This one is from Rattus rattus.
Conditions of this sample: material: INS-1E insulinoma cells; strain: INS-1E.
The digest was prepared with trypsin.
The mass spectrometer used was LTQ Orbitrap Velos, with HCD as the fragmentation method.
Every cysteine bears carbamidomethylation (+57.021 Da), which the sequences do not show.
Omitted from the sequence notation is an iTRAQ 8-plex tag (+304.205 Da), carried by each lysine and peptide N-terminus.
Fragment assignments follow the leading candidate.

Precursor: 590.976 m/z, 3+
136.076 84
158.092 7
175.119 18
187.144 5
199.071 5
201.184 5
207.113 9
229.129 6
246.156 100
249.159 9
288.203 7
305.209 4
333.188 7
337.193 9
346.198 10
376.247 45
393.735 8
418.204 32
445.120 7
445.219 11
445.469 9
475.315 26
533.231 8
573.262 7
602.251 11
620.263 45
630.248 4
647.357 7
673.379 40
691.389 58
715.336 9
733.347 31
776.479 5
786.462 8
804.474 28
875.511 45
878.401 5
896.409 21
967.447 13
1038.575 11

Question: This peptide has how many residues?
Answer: 14 residues.

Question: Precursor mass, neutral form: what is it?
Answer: The m/z less the proton mass (1.00728), all multiplied by 3, is 1769.906 Da.

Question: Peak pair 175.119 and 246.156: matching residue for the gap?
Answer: The gap is 71.037, which matches alanine (A), residue mass 71.037.

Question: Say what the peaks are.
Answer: 136.076 is imm(Y) | 158.092 is y1-17 | 175.119 is y1 | 229.129 is y2-17 | 246.156 is y2 | 305.209 is tag ion | 376.247 is b1 | 418.204 is y4 | 475.315 is b2 | 533.231 is y5 | 602.251 is y6-18 | 620.263 is y6 | 673.379 is b4-18 | 691.389 is b4 | 715.336 is y7-18 | 733.347 is y7 | 776.479 is a5 | 786.462 is b5-18 | 804.474 is b5 | 875.511 is b6 | 878.401 is y8-18 | 896.409 is y8 | 967.447 is y9 | 1038.575 is b7

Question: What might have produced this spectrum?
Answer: AVDTLAYLSDGDAR
Confidence: almost certain

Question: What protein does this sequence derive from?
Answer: ATPase WRNIP1 (Wrnip1, Q8CG07, Rattus norvegicus), residues 423 to 436.

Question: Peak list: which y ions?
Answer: y1, y2, y4, y5, y6, y7, y8 and y9.

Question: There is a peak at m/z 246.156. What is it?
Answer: At m/z 246.156: y2, corresponding to the last 2 residues (AR), charge 1+.